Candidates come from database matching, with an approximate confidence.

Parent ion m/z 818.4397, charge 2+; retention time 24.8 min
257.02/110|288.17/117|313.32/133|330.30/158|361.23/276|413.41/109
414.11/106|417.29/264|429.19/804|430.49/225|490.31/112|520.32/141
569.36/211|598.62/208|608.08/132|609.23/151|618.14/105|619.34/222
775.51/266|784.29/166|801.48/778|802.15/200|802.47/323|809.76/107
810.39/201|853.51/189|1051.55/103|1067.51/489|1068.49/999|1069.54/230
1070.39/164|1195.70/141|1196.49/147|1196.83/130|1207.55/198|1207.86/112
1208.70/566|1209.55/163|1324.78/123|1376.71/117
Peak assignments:
y_4 429.19
y_8 784.29
y_11 1067.51
y_12 1195.70
y_12^2 598.62
b_6 569.36
b_13 1207.55
parent-17^2 810.39
Likeliest peptide: IAQGAKPGEGGQLPANK
Confidence: fairly confident
Runners-up: none close
Modifications: none
Calculated monoisotopic mass: 1634.8740 Da
Error: -5.6 ppm
Backbone bonds with an ion: 4 of 16
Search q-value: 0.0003
Source protein: glutamate synthase (ferredoxin) (AB1Y20_015122, A0AB34JWX6)
Protein positions: 1029-1045
Protein's organism: Prymnesium parvum
Neutral mass: 1634.865 Da

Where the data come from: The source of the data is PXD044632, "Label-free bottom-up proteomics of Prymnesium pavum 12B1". Derived from Prymnesium parvum. Sample details: strain: 12B1; material: lyophilized cell pellet; extract: tryptic peptides (urea/SDS lysate). Cleavage enzyme: trypsin. Run on Orbitrap Fusion, fragmented with CID. Fragment m/z values are accurate only to about 0.5.